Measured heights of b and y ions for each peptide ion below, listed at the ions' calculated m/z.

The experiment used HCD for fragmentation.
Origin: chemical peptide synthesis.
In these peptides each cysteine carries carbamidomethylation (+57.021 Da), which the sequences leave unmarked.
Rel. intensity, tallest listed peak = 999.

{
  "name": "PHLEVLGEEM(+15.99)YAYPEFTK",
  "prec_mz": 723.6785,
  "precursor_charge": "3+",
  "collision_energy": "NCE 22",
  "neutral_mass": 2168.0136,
  "moz": [147.113,235.119,248.160,311.166,348.203,373.713,392.697,395.229,438.235,477.246,502.756,509.748,524.271,576.274,583.265,621.324,647.787,657.805,689.398,693.324,740.819,774.856,784.388,797.361,855.425,875.462,887.903,1004.505,1018.488,1151.540,1165.523,1294.566,1385.641],
  "rel": [65,81,118,91,25,12,77,83,52,77,221,106,19,734,257,999,102,478,342,631,56,165,812,57,633,224,23,195,335,148,74,19,37],
  "annotation": ["y1","b2","y2","y5++","b3","b7++","y6++","y3","b8++","b4","b9++","y8++","y4","b10++","y9++","y5","y10++","b11++","b6","b12++","y12++","b13++","y6","y13++","y7","b8","b15++","b9","y8","b10","y9","y10","b12"]
}

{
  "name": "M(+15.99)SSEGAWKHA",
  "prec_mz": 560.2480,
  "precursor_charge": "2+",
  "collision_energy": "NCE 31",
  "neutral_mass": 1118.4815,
  "moz": [227.114,235.075,355.209,443.214,486.730,541.288,612.325,669.347,798.389,885.421,972.453],
  "rel": [999,577,163,185,124,189,124,525,275,285,369],
  "annotation": ["y2","b2","y3","y8++","y9++","y4","y5","y6","y7","y8","y9"]
}

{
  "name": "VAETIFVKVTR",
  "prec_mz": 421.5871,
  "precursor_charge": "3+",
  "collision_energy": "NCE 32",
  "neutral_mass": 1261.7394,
  "moz": [171.113,175.119,252.169,276.167,300.155,301.703,375.235,375.237,431.779,482.303,503.330,546.824,582.343,602.398,749.467,760.424,862.551,963.599],
  "rel": [190,180,28,77,11,33,470,470,158,182,528,118,174,549,999,6,216,176],
  "annotation": ["b2","y1","y4++","y2","b3","y5++","y3","y6++","y7++","y8++","y4","y9++","y10++","y5","y6","b7","y7","y8"]
}

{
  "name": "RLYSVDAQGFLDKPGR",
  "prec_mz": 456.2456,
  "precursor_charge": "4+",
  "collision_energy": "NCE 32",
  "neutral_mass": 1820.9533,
  "moz": [175.119,217.132,229.148,232.140,260.648,270.192,329.193,343.203,416.737,433.256,445.248,457.288,509.277,520.288,544.796,572.315,602.309,619.356,651.844,685.399,734.383,805.420,832.468,889.489,1017.548],
  "rel": [155,20,44,38,26,94,461,185,86,235,376,999,166,975,203,331,365,215,21,302,356,48,128,346,25],
  "annotation": ["y1","b3++","y4++","y2","b4++","b2","y3","y6++","y7++","b3","y8++","y4","y9++","b4","y10++","y5","y11++","b5","y12++","y6","b6","b7","y7","y8","y9"]
}

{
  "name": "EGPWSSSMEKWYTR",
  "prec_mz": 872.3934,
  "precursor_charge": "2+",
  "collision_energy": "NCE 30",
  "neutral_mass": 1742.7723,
  "moz": [175.119,187.071,276.167,439.230,470.203,557.235,594.279,625.309,637.795,730.835,753.404,779.361,807.872,882.447,1013.487,1100.519,1187.551,1274.583,1305.557,1460.663],
  "rel": [190,45,171,327,46,50,49,380,214,98,355,956,644,269,238,540,968,999,39,207],
  "annotation": ["y1","b2","y2","y3","b4","b5","y9++","y4","y10++","y11++","y5","y12++","y13++","y6","y7","y8","y9","y10","b11","y11"]
}

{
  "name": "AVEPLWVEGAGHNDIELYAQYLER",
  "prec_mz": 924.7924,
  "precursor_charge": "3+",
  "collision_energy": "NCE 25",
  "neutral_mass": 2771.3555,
  "moz": [171.113,175.119,300.155,304.162,417.246,471.738,510.292,528.280,580.309,696.372,708.367,779.405,795.440,859.413,860.918,915.955,924.483,942.468,989.469,1039.003,1055.552,1132.043,1184.595,1188.585,1237.111,1297.679,1301.632],
  "rel": [999,88,348,134,100,39,87,35,187,155,253,396,130,50,56,77,33,405,160,318,190,231,130,38,463,56,85],
  "annotation": ["b2","y1","b3","y2","y3","y7++","b5","y8++","y4","b6","y5","y6","b7","b16++","y14++","b17++","b8","y7","y17++","y18++","y8","y19++","y9","y20++","y21++","y10","y22++"]
}

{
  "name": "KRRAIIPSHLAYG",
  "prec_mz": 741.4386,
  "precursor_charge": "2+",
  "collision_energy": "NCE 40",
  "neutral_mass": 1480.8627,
  "moz": [239.103,285.203,310.140,369.758,418.285,441.304,461.801,530.330,586.872,622.391,625.426,703.923,738.510,744.367,835.562,922.594,1059.653,1197.674],
  "rel": [164,42,25,89,96,32,138,999,360,266,66,33,124,43,37,93,55,33],
  "annotation": ["y2","b2","y3","b6++","b7++","b3","b8++","b9++","b10++","b11++","b5","b12++","b6","y7","b7","b8","b9","y11"]
}

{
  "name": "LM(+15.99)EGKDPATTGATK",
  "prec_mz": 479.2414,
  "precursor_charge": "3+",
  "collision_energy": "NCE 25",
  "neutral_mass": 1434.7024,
  "moz": [147.113,248.160,261.127,289.661,345.660,373.706,376.219,390.169,394.186,429.705,431.219,477.267,480.229,523.777,530.753,575.286,578.314,588.299,649.352,661.816,690.313,746.404,861.431],
  "rel": [93,59,227,98,154,386,193,73,206,344,63,341,240,193,65,68,682,999,114,620,267,238,52],
  "annotation": ["y1","y2","b2","y6++","b6++","y8++","y4","b3","b7++","b8++","y9++","y5","b9++","y11++","b10++","b5","y6","y12++","y7","y13++","b6","y8","y9"]
}

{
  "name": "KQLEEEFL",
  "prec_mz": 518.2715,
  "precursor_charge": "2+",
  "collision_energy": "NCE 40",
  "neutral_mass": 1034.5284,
  "moz": [132.102,257.161,279.170,370.245,499.287,628.330,757.373,904.441],
  "rel": [999,192,444,183,156,297,404,65],
  "annotation": ["y1","b2","y2","b3","b4","b5","b6","b7"]
}

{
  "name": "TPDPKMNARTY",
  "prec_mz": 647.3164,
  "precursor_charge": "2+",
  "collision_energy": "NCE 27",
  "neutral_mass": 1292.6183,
  "moz": [199.108,283.129,314.135,439.230,442.226,490.753,506.256,510.267,539.282,548.266,556.779,596.793,624.310,670.323,755.350,855.403,883.445,980.498,1095.525],
  "rel": [56,8,218,17,39,999,40,18,19,164,28,171,68,10,144,8,31,375,87],
  "annotation": ["b2","y2","b3","y3","y7++","y8++","b9++","y4","b5","y9++","b10++","y10++","y5","b6","y6","b8","y7","y8","y9"]
}

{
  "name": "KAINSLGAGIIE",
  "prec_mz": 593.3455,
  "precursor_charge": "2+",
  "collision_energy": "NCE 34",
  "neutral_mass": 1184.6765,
  "moz": [148.060,200.139,261.145,313.223,314.195,342.706,374.229,378.224,406.735,427.266,431.250,463.277,502.287,514.298,559.309,627.382,672.393,684.404,755.441,759.425,812.462,925.547,1038.631],
  "rel": [640,17,999,62,6,26,6,60,78,39,3,12,3,35,7,76,3,62,70,3,615,608,48],
  "annotation": ["y1","b2","y2","b3","b6++","b7++","y3","b8++","b9++","b4","y4","b10++","y5","b5","y6","b6","y7","b7","b8","y8","b9","b10","b11"]
}

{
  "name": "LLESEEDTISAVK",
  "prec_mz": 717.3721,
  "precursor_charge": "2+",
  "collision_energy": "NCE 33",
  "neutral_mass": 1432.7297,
  "moz": [147.113,227.175,246.181,317.218,356.218,404.250,443.250,517.334,572.293,618.382,733.409,862.452,991.494,1078.526,1207.569],
  "rel": [535,999,141,151,97,590,73,155,73,208,227,329,199,496,506],
  "annotation": ["y1","b2","y2","y3","b3","y4","b4","y5","b5","y6","y7","y8","y9","y10","y11"]
}

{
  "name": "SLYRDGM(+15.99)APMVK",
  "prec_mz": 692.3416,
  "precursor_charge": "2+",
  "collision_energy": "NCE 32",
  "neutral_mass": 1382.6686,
  "moz": [147.113,201.123,246.181,455.708,474.274,504.234,635.315,692.347,839.372,910.409,1138.502,1237.570],
  "rel": [140,17,50,21,51,36,20,999,25,93,53,42],
  "annotation": ["y1","b2","y2","b8++","y4","b9++","b5","y6","b7","b8","b10","b11"]
}